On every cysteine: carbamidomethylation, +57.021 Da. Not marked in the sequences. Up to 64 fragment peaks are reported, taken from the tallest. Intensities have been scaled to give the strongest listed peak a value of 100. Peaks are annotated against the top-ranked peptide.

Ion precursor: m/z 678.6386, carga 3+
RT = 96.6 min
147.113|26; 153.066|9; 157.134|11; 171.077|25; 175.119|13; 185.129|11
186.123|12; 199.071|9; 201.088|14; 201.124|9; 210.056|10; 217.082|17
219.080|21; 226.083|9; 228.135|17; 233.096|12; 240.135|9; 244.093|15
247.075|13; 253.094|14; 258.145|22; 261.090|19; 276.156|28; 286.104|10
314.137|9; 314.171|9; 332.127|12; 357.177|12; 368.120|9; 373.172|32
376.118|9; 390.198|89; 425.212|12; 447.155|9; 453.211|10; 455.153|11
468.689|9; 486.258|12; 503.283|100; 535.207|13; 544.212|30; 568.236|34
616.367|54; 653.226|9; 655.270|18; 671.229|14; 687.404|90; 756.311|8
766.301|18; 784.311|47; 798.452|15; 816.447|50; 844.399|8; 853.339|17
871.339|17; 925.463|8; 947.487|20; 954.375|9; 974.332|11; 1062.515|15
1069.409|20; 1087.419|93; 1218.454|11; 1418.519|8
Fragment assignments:
| m/z | ion |
|---|---|
| 147.113 | y1 |
| 276.156 | y2 |
| 390.198 | y3 |
| 503.283 | y4 |
| 616.367 | y5 |
| 687.404 | y6 |
| 816.447 | y7 |
| 947.487 | y8 |
| 1062.515 | y9 |
| 201.124 | b2 |
| 453.211 | b4 |
| 568.236 | b5 |
| 655.270 | b6 |
| 784.311 | b7 |
| 871.339 | b8 |
| 1087.419 | b10 |
| 544.212 | b10 2+ |
| 1218.454 | b11 |
| 258.145 | y2-H2O |
| 373.172 | y3-NH3 |
| 486.258 | y4-NH3 |
| 853.339 | b8-H2O |
| 954.375 | b9-H2O |
| 1069.409 | b10-H2O |
| 535.207 | b10-H2O 2+ |
| 425.212 | a4 |
| 756.311 | a7 |
| 157.134 | internal AI-CO |
| 185.129 | internal AI |
| 199.071 | internal SE-H2O |
| 201.088 | internal EA |
| 217.082 | internal SE |
| 219.080 | internal DM-CO |
| 226.083 | internal NE-H2O |
| 228.135 | internal LN |
| 233.096 | internal ME-CO |
| 244.093 | internal NE |
| 247.075 | internal DM |
| 253.094 | internal DH |
| 261.090 | internal ME |
| 314.171 | internal EAI |
| 332.127 | internal MEA |
| 357.177 | internal LNE |
| 368.120 | internal DHD |
| 376.118 | internal DME |
| 447.155 | internal DMEA |
| 455.153 | internal SDHD |
Assignment: LSDHDSESTDMEAILNEK, high
Molecular formula: C82H132N22O36S; Monoisotopic mass: 2032.8895 Da; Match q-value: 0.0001; Protein: DOMON domain-containing protein (CELE_R09F10.8, Q23031); Order not fixed by the main ion series: L1-S2, D3-H4

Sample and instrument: Species in the dataset: Caenorhabditis elegans and Homo sapiens. The proteins underwent trypsin digestion. Fragmentation by HCD; spectra measured on Q Exactive HF.